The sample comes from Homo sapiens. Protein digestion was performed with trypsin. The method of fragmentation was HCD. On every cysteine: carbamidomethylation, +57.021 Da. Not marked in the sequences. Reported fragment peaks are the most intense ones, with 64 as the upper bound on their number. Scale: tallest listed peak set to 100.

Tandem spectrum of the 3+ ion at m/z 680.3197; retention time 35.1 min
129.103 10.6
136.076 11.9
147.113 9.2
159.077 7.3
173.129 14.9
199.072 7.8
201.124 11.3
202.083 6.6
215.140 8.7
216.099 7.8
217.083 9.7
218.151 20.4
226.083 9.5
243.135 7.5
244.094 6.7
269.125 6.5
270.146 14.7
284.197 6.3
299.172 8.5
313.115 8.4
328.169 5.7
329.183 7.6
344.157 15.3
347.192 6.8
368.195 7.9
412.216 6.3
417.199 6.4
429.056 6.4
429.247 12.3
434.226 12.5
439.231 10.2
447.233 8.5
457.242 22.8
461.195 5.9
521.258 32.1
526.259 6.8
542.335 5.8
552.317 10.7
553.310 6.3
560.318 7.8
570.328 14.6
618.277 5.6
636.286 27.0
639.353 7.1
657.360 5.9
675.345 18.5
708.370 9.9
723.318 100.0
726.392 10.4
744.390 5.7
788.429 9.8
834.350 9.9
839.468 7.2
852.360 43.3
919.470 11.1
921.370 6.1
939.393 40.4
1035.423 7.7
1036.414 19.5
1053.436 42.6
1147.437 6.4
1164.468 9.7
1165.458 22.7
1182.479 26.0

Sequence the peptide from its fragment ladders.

With m/z 680.3197 and charge 3+, the precursor has a neutral mass of 2037.937 Da.

Starting from water plus a proton (19.018), the y series reads from the C-terminus:
y1 147.113: +128.095 = K
y2 218.151: +71.038 = A
y3 347.192: +129.041 = E
y4 434.226: +87.034 = S
y5 521.258: +87.032 = S
y6 636.286: +115.028 = D
y7 723.318: +87.032 = S
y8 852.360: +129.042 = E
y9 939.393: +87.033 = S
y10 1053.436: +114.043 = N
y11 1182.479: +129.043 = E
Last y -> MH+ (whole peptide): 856.47 = a gap that this step does not resolve

Reading from the N-terminal end, the b series starts at a proton (1.007):
b2 159.077: +158.070 = a gap consistent with A + S, or G + T
b4 344.157: +185.080 = a gap consistent with A + N, or G + Q
b5 457.242: +113.085 = L/I
b6 570.328: +113.086 = L/I
b7 657.360: +87.032 = S
b8 744.390: +87.030 = S

The complement of y 1182.479 lies 113.08 from b 744.390: L/I

Combined: [gap 158.070][gap 185.080]LLSSLENSESDSSEAK. These steps give only the mass of each gap. Mass does not tell L from I, so L stands for either.

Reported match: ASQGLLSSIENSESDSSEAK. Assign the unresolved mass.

AS accounts for the 158.070 gap (calc. 158.069).
QG accounts for the 185.080 gap (calc. 185.080).
Whole peptide: calculated 2037.934 Da, measured 2037.937.

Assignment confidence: confident
Matched peaks:
723.318 → y(7)
852.360 → y(8)
1053.436 → y(10)
939.393 → y(9)
521.258 → y(5)
636.286 → y(6)
1182.479 → y(11)
457.242 → b(5)
1165.458 → y(11)-NH3
218.151 → y(2)
1036.414 → y(10)-NH3
344.157 → b(4)
570.328 → b(6)
434.226 → y(4)
429.247 → a(5)
201.124 → y(2)-NH3
552.317 → b(6)-H2O
129.103 → y(1)-H2O
439.231 → b(5)-H2O
834.350 → y(8)-H2O
1164.468 → y(11)-H2O
217.083 → internal SE
226.083 → internal EN-H2O
147.113 → y(1)
215.140 → internal IE-CO
299.172 → internal QGL
199.072 → internal SE-H2O
216.099 → internal SQ
1035.423 → y(10)-H2O
329.183 → y(3)-H2O
243.135 → internal IE
159.077 → b(2)
839.468 → b(9)-H2O
639.353 → b(7)-H2O
347.192 → y(3)
244.094 → internal EN
202.083 → internal NS
269.125 → b(3)-H2O
417.199 → y(4)-NH3
284.197 → internal GLL
657.360 → b(7)
461.195 → y(9)-H2O 2+
542.335 → a(6)
744.390 → b(8)
618.277 → y(6)-H2O